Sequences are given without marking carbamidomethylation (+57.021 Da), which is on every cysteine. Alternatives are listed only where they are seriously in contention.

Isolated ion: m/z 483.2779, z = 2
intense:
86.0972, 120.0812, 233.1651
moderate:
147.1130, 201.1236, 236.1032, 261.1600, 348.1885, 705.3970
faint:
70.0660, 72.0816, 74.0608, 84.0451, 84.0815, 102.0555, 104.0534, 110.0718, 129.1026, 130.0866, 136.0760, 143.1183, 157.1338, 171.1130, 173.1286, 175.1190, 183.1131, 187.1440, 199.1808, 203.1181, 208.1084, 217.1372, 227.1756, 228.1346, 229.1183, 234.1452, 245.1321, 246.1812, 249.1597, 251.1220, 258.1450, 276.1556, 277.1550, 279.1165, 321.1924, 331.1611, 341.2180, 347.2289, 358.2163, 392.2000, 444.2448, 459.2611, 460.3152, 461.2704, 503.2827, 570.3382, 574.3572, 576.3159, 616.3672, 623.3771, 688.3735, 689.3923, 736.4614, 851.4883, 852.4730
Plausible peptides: {"LFMLINSK": 0.99}
Molecular formula: C45H76N10O11S
Intensity explained: 71%
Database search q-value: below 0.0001
Source protein: Catalase (GPY51_13850, A0A6L9JQA5)
Protein's organism: Photorhabdus laumondii
Measured neutral mass: 964.541 Da
Order not shown by the fragments: none
Fragment ions: immonium L/I at 86.0972; a2+ at 233.1651; immonium F at 120.0812; y6+ at 705.3970; b2+ at 261.1600; y3+ at 348.1885; y1+ at 147.1130; y5+ at 574.3572; y1-H2O+ at 129.1026; y4+ at 461.2704; y7+ at 852.4730; y1-NH3+ at 130.0866; immonium K-NH3 at 84.0815; ML internal at 245.1321; y2+ at 234.1452; immonium M at 104.0534; y3-NH3+ at 331.1611; b3+ at 392.2000; ML-CO internal at 217.1372; IN internal at 228.1346; FM-CO internal at 251.1220; FM internal at 279.1165; LIN internal at 341.2180; LI internal at 227.1756; LI-CO internal at 199.1808; MLI internal at 358.2163; y4-NH3+ at 444.2448; y6-NH3+ at 688.3735
Another precursor seems to contribute: LDLYITVK, 2+, precursor 482.79. Ions: b2+ at 229.1183; y2+ at 246.1812; y3+ at 347.2289; y4+ at 460.3152; y5+ at 623.3771; y6+ at 736.4614; y7+ at 851.4883

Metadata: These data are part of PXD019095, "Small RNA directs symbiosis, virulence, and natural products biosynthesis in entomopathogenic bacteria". This one is from Photorhabdus laumondii. The proteins had been digested by trypsin. What were the spectra measured on? Q Exactive.